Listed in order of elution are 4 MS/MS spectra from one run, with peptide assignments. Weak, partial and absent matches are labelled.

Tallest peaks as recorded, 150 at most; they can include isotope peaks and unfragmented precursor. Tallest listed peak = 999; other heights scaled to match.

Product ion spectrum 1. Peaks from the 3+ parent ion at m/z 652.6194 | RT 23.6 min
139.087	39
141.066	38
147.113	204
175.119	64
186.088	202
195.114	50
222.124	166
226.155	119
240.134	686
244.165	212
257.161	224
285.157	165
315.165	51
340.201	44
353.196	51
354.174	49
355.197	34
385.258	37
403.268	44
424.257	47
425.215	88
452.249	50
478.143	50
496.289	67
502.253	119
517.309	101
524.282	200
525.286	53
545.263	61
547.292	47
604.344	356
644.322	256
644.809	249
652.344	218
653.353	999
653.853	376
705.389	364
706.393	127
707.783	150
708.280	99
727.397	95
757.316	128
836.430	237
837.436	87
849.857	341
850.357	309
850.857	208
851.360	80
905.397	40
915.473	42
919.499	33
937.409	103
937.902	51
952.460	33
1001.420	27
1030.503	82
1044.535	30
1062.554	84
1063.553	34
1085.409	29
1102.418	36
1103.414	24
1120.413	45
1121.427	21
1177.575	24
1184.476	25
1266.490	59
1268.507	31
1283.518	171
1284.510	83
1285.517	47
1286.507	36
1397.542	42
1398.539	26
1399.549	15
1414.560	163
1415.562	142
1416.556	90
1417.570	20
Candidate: EKGGAVM(ox)CE(-h2o)NCMTSNQKK - tentative or EKGGAVMCE(-h2o)NCM(ox)TSNQKK - tentative
Positional isomers that this scan does not fully resolve.
Explained peaks (first sequence): y1 147.11 | y3 403.27 | y4 517.31 | y5 604.34 | y6 705.39 | y6++ 353.20 | y7 836.43 | y12 1414.56 | y12++ 707.78 | y13++ 757.32 | y16++ 849.86 | b3 315.17 | b11 1120.41 | y3-H2O 385.26 | y12-NH3 1397.54 | y17-NH3++ 905.40 | b2-H2O 240.13 | b4-H2O 354.17 | b5-H2O 425.22 | b6-H2O 524.28 | b11-H2O 1102.42 | internal-GGA 186.09 | internal-QK 257.16 | internal-GGAV 285.16 | b6-H2O isotope 525.29 | y6 isotope 706.39 | y12++ isotope 708.28 | y7 isotope 837.44 | y16++ isotope 850.36 | y16++ 2nd isotope 850.86 | y16++ 3rd isotope 851.36 | b11-H2O isotope 1103.41 | y12-NH3 isotope 1398.54 | y12-NH3 2nd isotope 1399.55 | y12 isotope 1415.56 | y12 2nd isotope 1416.56 | y12 3rd isotope 1417.57

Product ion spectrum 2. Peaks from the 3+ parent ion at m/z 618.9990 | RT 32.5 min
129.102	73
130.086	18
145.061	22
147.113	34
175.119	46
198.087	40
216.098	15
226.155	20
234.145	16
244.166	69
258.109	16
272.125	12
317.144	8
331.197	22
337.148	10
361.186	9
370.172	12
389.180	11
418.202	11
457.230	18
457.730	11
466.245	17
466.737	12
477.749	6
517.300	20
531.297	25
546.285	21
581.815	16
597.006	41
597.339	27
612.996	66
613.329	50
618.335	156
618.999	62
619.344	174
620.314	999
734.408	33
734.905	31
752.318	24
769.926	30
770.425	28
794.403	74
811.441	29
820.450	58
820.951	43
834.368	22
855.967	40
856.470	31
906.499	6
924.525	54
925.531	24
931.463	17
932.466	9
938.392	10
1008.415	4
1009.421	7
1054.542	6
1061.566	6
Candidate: GSATAPR(me)GVLHTFSQSPK - good
Explained peaks: y1 147.11 | y2 244.17 | y3 331.20 | y5 546.29 | y7 794.40 | y8 931.46 | y13++ 734.41 | y14++ 769.93 | y15++ 820.45 | y16++ 855.97 | b2 145.06 | b3 216.10 | b4 317.14 | b9 811.44 | b10 924.53 | b11++ 531.30 | b12++ 581.82 | y1-H2O 129.10 | y1-NH3 130.09 | y2-H2O 226.16 | y8-H2O++ 457.23 | b3-H2O 198.09 | b5-H2O 370.17 | precursor-H2O+++ 613.00 | precursor+++ 619.00 | y8-H2O++ isotope 457.73 | precursor-H2O+++ isotope 613.33 | y13++ isotope 734.91 | y14++ isotope 770.43 | y15++ isotope 820.95 | y16++ isotope 856.47 | b10 isotope 925.53 | y8 isotope 932.47

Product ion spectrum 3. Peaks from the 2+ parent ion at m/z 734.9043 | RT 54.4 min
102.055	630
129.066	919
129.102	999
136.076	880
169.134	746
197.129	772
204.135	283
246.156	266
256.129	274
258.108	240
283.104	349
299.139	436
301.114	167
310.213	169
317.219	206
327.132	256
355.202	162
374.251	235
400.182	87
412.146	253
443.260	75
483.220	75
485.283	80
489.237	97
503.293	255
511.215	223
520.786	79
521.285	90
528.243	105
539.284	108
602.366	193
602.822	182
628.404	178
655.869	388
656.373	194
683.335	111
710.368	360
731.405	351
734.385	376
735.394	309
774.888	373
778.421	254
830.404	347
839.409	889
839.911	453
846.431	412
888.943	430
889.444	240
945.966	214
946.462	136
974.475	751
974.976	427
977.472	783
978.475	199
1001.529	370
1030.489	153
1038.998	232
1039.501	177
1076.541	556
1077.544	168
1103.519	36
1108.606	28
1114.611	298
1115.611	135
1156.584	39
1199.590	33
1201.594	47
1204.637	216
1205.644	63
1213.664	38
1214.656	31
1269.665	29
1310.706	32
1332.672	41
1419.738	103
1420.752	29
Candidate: SAPVINN(deam)GSPTILGK - fair or SAPVIN(deam)NGSPTILGK - speculative
Positional isomers that this scan does not fully resolve.
Explained peaks (first sequence): y2 204.14 | y3 317.22 | y6 628.40 | y10 1001.53 | y11 1114.61 | y13++ 655.87 | b3 256.13 | b4 355.20 | y1-H2O 129.10 | y13++ isotope 656.37 | y11 isotope 1115.61

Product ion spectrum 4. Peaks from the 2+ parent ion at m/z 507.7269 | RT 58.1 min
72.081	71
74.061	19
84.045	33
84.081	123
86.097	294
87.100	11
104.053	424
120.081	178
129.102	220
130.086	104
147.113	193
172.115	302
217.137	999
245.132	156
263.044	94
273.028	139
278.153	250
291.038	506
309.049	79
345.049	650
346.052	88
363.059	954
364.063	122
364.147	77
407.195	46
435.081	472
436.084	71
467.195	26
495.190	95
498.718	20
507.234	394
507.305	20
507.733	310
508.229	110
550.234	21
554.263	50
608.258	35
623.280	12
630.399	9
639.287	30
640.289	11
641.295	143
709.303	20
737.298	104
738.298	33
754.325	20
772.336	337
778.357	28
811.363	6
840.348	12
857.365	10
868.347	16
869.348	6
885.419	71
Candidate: MIM(ox)S(-h2o)FEMK - fair or M(ox)IMS(-h2o)FEMK - speculative
Positional isomers that this scan does not fully resolve.
Explained peaks (first sequence): y1 147.11 | y2 278.15 | y3 407.20 | y4 554.26 | y5 623.28 | b2 245.13 | b5 608.26 | b6 737.30 | b7 868.35 | y1-H2O 129.10 | y1-NH3 130.09 | a2 217.14 | a6 709.30 | a7 840.35 | precursor-H2O++ 498.72 | imm E-H2O 84.05 | imm K-NH3 84.08 | imm L/I 86.10 | imm M 104.05 | imm F 120.08 | imm L/I isotope 87.10 | b6 isotope 738.30 | b7 isotope 869.35

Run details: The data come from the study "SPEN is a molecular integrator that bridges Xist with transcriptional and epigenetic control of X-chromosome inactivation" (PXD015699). The material is from Mus musculus. Sample details: material: nuclear extract; extract: GFP-trap immunoprecipitate. The sample was digested using trypsin. Tandem mass spectra were obtained on Q Exactive HF-X by means of HCD fragmentation.